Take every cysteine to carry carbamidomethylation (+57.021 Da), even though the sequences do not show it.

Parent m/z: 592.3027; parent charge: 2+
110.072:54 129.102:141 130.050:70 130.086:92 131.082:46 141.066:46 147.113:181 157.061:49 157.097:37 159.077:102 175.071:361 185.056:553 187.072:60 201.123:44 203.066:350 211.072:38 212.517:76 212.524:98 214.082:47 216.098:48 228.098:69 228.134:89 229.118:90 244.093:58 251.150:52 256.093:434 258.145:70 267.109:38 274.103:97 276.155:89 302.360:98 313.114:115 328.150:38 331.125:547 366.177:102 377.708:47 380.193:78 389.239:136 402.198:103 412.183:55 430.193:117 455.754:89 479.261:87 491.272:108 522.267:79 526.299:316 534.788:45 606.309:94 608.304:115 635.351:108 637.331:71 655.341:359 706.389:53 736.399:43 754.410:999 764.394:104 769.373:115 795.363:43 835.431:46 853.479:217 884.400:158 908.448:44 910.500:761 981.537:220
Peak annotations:
imm(H) 110.072
y1-H2O 129.102
y1-NH3 130.086
int(SA-CO) 131.082
int(SA-H2O) 141.066
y1 147.113
int(GV) 157.097
int(SA) 159.077
a2 175.071
b2-H2O 185.056
int(VE-CO) 201.123
b2 203.066
int(SAG) 216.098
int(AGV) 228.134
int(VE) 229.118
int(HL) 251.150
b3-H2O 256.093
y2-H2O 258.145
int(EH) 267.109
b3 274.103
y2 276.155
b4-H2O 313.114
b4 331.125
int(VEH) 366.177
y6++ 377.708
int(EHL) 380.193
y3 389.239
a5 402.198
b5-H2O 412.183
b5 430.193
y8++ 455.754
int(VEHL) 479.261
y9++ 491.272
y4 526.299
y10++ 534.788
y5-H2O 637.331
y5 655.341
y6-H2O 736.399
y6 754.410
b8 795.363
y7 853.479
b9 908.448
y8 910.500
y9 981.537
Peptide candidates:
  DSAGVVEHLEK (0.99)
Modified residues: none
Monoisotopic mass: 1182.5881 Da
Error: +2.3 ppm
Bond coverage: 10 of 10
Neutral mass: 1182.591 Da
Residues the ladder does not order: none

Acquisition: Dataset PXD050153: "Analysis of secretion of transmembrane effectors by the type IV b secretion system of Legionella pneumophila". Species: Legionella pneumophila. enzyme=trypsin. The instrument was Q Exactive, and the fragmentation method was HCD.